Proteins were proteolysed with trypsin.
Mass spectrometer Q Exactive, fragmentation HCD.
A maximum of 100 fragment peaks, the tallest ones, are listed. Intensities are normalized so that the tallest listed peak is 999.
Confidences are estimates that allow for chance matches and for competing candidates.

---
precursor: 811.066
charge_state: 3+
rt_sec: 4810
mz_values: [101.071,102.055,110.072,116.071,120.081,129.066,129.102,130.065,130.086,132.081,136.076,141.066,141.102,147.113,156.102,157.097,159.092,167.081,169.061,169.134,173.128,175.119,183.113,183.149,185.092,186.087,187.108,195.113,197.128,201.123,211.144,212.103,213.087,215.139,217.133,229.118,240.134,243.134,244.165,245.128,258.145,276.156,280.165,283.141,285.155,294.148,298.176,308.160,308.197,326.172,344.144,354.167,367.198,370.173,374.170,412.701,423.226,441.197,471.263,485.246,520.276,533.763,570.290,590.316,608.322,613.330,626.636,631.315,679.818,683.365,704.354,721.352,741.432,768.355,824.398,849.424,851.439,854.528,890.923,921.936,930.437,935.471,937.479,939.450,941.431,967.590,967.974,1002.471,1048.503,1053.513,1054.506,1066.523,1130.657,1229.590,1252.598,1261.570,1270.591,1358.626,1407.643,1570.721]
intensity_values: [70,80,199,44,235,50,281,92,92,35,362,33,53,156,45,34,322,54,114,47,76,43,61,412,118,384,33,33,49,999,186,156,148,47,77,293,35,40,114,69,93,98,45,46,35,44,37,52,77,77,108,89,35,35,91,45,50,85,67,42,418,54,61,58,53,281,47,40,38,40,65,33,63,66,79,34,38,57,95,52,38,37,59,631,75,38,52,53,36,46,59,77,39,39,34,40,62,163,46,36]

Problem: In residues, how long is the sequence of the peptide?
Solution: Number of residues: 20.

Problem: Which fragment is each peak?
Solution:
| m/z | ion |
|---|---|
| 102.055 | imm(E) |
| 110.072 | imm(H) |
| 120.081 | imm(F) |
| 129.102 | y1-H2O |
| 130.086 | y1-NH3 |
| 136.076 | imm(Y) |
| 147.113 | y1 |
| 183.149 | PL-CO internal |
| 185.092 | DP-CO internal |
| 195.113 | PP internal |
| 201.123 | a2 |
| 211.144 | PL internal |
| 213.087 | DP internal |
| 215.139 | EI-CO internal |
| 217.133 | PF-CO internal |
| 229.118 | b2 |
| 243.134 | EI internal |
| 245.128 | PF internal |
| 258.145 | y2-H2O |
| 276.156 | y2 |
| 308.197 | PLP internal |
| 326.172 | IDP internal |
| 344.144 | b3 |
| 374.170 | EPF internal |
| 423.226 | y3 |
| 441.197 | b4 |
| 471.263 | PPIY internal |
| 520.276 | y4 |
| 608.322 | PPIYH internal |
| 631.315 | y5-H2O |
| 890.923 | y14^2+ |
| 930.437 | y15-H2O^2+ |
| 939.450 | y15^2+ |
| 941.431 | y7 |
| 1054.506 | y8 |
| 1270.591 | y10 |
| 1407.643 | y11 |
| 1570.721 | y12 |

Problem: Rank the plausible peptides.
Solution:
1) DIDPLPPIYHSEIEYEPFEK | fairly confident

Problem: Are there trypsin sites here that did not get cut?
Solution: The peptide contains none.